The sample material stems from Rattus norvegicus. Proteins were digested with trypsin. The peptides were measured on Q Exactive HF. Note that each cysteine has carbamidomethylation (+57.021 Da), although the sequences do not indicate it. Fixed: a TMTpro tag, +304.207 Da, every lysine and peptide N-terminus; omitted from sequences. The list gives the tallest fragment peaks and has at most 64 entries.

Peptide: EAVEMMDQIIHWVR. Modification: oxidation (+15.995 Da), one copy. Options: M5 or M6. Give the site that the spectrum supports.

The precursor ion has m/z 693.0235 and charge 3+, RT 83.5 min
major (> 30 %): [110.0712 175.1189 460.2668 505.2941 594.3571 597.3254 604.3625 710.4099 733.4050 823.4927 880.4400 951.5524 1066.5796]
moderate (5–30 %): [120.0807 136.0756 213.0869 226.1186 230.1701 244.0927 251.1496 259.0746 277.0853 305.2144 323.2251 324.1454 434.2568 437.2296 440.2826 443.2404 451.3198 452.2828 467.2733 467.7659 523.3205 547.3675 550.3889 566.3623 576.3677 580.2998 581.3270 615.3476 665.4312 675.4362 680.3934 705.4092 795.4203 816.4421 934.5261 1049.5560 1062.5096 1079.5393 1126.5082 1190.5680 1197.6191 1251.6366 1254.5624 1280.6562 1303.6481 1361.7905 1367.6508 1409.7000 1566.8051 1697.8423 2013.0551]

The fragment evidence, b5 at 880.4400 and y9 at 1197.6191, agrees with M5 but not with M6. Answer: M5 (EAVEM(ox)MDQIIHWVR).

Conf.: near certain, 99%
Peaks accounted for:
110.07	imm H
175.12	y1
244.09	DQ internal
251.15	IH internal
259.07	EM(ox)-H2O internal
277.09	EM(ox) internal
305.21	intact tag
324.15	HW internal
434.26	b1
437.23	IHW internal
443.24	y3-NH3
460.27	y3
467.77	y7-NH3(2+)
505.29	b2
576.37	a3
580.30	y4-NH3
597.33	y4
604.36	b3
705.41	a4
710.41	y5
733.41	b4
816.44	b5-CH4SO
823.49	y6
880.44	b5
934.53	y7-NH3
951.55	y7
1049.56	y8-NH3
1062.51	b7-CH4SO
1066.58	y8
1126.51	b7
1190.57	b8-CH4SO
1197.62	y9
1254.56	b8
1280.66	y10-CH4SO
1303.65	b9-CH4SO
1367.65	b9
1409.70	y11-CH4SO